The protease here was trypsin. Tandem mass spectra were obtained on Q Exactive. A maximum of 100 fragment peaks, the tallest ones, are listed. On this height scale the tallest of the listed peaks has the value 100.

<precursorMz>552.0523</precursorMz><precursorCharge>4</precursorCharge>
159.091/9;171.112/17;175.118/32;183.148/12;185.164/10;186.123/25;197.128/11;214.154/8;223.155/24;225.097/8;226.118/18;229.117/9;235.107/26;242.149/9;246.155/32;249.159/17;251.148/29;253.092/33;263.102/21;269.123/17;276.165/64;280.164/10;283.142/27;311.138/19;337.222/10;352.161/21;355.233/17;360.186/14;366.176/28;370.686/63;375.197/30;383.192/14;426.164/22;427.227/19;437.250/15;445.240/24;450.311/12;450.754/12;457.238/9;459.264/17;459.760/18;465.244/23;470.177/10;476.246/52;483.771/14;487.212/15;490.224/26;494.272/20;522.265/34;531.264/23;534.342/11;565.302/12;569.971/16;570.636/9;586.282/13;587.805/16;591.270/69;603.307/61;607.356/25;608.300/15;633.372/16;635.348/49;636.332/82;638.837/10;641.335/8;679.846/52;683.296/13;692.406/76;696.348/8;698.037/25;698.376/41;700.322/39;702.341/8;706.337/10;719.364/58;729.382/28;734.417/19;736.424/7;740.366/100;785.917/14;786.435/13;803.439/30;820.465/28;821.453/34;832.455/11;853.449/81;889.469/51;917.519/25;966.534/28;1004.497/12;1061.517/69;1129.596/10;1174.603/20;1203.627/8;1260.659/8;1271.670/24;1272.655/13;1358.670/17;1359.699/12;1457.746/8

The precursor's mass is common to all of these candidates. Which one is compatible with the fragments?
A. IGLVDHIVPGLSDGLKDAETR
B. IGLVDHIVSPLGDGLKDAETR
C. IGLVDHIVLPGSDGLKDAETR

Candidate B, IGLVDHIVSPLGDGLKDAETR. Matched b and y ions per candidate: 20 for A, 24 for B and 20 for C.

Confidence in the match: 99%
Peaks accounted for: 175.118 y1 +R | 276.165 y2 +T | 476.246 y4 +AE | 591.270 y5 +D | 719.364 y6 +K | 360.186 y6^2 | 832.455 y7 +L | 889.469 y8 +G | 445.240 y8^2 | 1004.497 y9 +D | 1061.517 y10 +G | 531.264 y10^2 | 1174.603 y11 +L | 587.805 y11^2 | 636.332 y12^2 +P | 679.846 y13^2 +S | 1457.746 y14 +V | 729.382 y14^2 | 785.917 y15^2 +I | 569.971 y16^3 +H | 641.335 y18^3 +VD | 698.037 y20^3 +GL | 171.112 b2 +IG | 635.348 b6 | 702.341 y6-NH3 | 607.356 a6 | 352.161 internal-VDH | 366.176 internal-DHI | 383.192 internal-PLGD | 437.250 internal-HIVS | 465.244 internal-LVDH | 698.376 y20^3 isotope